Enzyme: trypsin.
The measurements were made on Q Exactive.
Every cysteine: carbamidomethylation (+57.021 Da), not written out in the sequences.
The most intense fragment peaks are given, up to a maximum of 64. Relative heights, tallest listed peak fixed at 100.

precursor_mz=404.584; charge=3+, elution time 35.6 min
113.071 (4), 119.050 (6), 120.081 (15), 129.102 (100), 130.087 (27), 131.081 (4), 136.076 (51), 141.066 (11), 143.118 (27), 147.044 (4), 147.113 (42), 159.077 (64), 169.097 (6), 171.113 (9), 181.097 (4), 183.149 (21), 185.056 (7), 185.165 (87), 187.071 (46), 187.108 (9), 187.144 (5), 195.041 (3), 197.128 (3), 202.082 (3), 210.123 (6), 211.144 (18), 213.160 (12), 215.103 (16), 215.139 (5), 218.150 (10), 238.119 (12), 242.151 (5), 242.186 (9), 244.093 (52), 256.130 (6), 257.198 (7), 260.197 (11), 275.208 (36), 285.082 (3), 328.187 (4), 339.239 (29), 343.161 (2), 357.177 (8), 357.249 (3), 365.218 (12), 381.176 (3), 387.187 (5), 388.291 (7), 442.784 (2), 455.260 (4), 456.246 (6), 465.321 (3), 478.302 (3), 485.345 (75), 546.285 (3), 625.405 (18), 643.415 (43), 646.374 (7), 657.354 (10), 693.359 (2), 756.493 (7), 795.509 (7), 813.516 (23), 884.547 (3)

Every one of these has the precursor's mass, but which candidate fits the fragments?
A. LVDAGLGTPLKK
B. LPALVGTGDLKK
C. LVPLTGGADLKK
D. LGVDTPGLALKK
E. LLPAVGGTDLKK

A, that is, LVDAGLGTPLKK. Matches among the b and y ions: 12 for A, 4 for B, 4 for C, 4 for D and 3 for E.

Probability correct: 99%
Matched peaks:
129.102  y(1)-H2O+
130.087  y(1)-NH3+
147.113  y(1)+
185.165  a(2)+
213.160  b(2)+
238.119  internal GTP-H2O
242.151  internal AGL
244.093  internal DAG
256.130  internal GTP
257.198  y(2)-H2O+
275.208  y(2)+
328.187  b(3)+
339.239  internal PLK
343.161  internal VDAG
357.177  internal DAGL
388.291  y(3)+
442.784  y(9)++
456.246  b(5)+
485.345  y(4)+
625.405  y(6)-H2O+
643.415  y(6)+
756.493  y(7)+
795.509  y(8)-H2O+
813.516  y(8)+
884.547  y(9)+